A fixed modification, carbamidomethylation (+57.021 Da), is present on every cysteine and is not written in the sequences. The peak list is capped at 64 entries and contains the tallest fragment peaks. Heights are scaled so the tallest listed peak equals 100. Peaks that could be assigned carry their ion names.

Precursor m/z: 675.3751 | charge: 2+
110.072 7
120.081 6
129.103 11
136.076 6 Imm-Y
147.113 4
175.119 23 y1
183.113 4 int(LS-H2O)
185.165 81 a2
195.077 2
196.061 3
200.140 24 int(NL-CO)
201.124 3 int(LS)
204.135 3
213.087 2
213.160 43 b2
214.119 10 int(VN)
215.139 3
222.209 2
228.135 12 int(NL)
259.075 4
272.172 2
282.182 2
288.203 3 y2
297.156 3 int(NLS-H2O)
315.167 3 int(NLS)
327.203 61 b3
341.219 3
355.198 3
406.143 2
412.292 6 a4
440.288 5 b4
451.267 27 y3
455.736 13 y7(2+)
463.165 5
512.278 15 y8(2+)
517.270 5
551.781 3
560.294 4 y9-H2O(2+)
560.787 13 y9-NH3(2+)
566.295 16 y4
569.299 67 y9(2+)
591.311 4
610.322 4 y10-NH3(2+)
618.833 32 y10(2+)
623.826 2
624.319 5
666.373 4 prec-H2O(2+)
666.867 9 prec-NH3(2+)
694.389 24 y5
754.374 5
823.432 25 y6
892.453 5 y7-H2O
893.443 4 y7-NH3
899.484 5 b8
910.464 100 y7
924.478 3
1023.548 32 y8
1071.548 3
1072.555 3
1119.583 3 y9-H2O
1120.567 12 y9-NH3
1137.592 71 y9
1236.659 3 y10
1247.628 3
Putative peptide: LVNLSEKDYIR [99%]
Modified residues: none; Elemental formula: C60H100N16O19; Calculated monoisotopic mass: 1348.7351 Da; Mass error: +0.4 ppm; Matched intensity: 88%; Bonds covered: 10 of 10; Precursor neutral mass: 1348.736 Da; Stretches of unproven order: none

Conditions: The specimen is from Homo sapiens. Ions fragmented via HCD.